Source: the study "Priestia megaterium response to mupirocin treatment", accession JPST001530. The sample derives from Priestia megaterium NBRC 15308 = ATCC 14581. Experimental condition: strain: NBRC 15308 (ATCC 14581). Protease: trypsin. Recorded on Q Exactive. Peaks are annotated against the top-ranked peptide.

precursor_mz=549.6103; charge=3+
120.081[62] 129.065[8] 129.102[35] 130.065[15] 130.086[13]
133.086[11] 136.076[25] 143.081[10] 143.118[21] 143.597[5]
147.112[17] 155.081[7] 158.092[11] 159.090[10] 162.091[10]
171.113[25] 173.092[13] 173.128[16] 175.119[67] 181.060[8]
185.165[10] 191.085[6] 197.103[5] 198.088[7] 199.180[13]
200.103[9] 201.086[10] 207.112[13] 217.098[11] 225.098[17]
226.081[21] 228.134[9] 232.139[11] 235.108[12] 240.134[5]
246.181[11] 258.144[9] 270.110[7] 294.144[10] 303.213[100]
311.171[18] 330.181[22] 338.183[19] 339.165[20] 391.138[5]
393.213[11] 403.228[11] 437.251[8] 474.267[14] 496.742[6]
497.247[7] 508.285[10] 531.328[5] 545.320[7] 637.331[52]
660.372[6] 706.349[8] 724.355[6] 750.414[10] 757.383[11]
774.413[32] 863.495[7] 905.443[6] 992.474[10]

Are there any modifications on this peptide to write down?
No, none.

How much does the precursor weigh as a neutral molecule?
With 1.00728 as the proton mass, (m/z − 1.00728) × 3 = 1645.809 Da.

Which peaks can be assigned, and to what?
* 303.21 = y(2)
* 175.12 = y(1)
* 637.33 = b(6)-18
* 774.41 = y(6)
* 171.11 = int. VA
* 143.12 = int. VA-28
* 226.08 = b(2)-17
* 339.17 = b(3)-17
* 338.18 = b(3)-18
* 225.10 = b(2)-18
* 173.09 = int. AE-28
* 757.38 = y(6)-17
* 158.09 = y(1)-17
* 508.29 = b(5)-18
* 992.47 = y(8)
* 201.09 = int. AE
* 228.13 = int. NL
* 437.25 = b(4)-18
* 905.44 = y(7)
* 496.74 = y(8)^2
* 660.37 = y(5)
* 724.36 = b(7)-18
* 143.60 = y(2)-17^2
* 531.33 = y(4)

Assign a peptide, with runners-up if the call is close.
QNLVAESMNELDKR
Reliability: 0.99
Probable second peptide in the scan: FSLIYAGAQK [z=2] - y(1) 147.11, b(2) 235.11, y(4) 403.23, y(5) 474.27, y(7) 750.41, y(8) 863.50